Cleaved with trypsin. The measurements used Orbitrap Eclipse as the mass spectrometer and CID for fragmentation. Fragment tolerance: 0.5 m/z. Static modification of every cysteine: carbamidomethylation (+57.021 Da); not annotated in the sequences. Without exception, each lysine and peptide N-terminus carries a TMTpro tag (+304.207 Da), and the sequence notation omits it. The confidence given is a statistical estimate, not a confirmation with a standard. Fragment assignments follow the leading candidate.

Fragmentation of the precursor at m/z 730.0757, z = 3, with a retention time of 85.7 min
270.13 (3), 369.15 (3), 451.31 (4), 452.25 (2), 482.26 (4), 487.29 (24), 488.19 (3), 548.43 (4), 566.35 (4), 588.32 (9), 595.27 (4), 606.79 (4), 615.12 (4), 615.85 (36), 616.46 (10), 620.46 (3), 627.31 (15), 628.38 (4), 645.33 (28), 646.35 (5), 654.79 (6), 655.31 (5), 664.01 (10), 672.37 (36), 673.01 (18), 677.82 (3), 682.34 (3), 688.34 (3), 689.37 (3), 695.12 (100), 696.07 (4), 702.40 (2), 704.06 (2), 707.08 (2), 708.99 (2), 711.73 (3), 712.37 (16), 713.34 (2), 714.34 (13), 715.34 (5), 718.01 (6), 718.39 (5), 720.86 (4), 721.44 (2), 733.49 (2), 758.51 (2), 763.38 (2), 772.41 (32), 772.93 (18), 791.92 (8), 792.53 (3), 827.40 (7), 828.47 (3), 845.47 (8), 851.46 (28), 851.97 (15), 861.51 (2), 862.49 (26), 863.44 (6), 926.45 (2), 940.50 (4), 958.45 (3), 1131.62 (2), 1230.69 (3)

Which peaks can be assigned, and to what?
y5 487.29
y6 +T 588.32
y7 +G 645.33
y9 +LS 845.47
y10 +L 958.45
y14 2+ 664.01
b3 +TIT 620.46
b4 +L 733.49
b5 +E 862.49
b8 +PGD 1131.62
b9 +V 1230.69
b10 2+ +L 672.37
b12 2+ +LS 772.41
b14 2+ +GT 851.46
y7-H2O 627.31
y8-H2O 714.34
y10-H2O 940.50
b13-H2O 2+ 791.92
y5 isotope 488.19
y7 isotope 646.35
b5 isotope 863.44

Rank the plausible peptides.
- TITLEPGDVLLSGTPAGSR (prob. 0.99)

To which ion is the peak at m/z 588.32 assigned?
The signal at m/z 588.32 corresponds to y6, namely the last 6 residues (TPAGSR), charge 1+.